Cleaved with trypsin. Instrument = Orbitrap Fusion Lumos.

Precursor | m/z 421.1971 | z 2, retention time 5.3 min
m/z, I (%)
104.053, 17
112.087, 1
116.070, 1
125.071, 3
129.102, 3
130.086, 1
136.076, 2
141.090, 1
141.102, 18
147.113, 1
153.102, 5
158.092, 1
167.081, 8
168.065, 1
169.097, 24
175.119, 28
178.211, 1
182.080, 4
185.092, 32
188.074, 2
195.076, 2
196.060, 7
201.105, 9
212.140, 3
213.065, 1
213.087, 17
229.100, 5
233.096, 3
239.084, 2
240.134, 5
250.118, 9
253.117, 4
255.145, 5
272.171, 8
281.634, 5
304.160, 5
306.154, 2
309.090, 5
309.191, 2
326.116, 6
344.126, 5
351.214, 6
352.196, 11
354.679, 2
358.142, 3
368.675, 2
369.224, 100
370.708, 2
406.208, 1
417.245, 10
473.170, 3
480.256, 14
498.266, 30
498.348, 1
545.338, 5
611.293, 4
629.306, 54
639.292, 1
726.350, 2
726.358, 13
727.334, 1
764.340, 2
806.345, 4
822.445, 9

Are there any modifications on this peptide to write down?
Nope.

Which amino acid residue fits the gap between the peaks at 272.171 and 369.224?
The two peaks differ by 97.053; this matches proline (P), residue mass 97.053.

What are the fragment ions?
y1 +R 175.119
y2 +P 272.171
y3 +P 369.224
y4 +E 498.266
y5 +M 629.306
y6 +P 726.358
b2 +DP 213.087
b3 +M 344.126
b4 +E 473.170
y1-NH3 158.092
y2-NH3 255.145
y3-H2O 351.214
y3-NH3 352.196
y4-H2O 480.256
y5-H2O 611.293
y5-H2O^2 306.154
y6-H2O^2 354.679
b2-H2O 195.076
b3-H2O 326.116
a2 185.092
int(PM-CO) 201.105
int(PM) 229.100
int(PME) 358.142
immonium M 104.053
immonium R-NH3 112.087

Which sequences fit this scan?
1. DPMEPPR 0.99

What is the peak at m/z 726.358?
The ion y6 gives the peak at m/z 726.358; it corresponds to the last 6 residues (PMEPPR), charge 1+.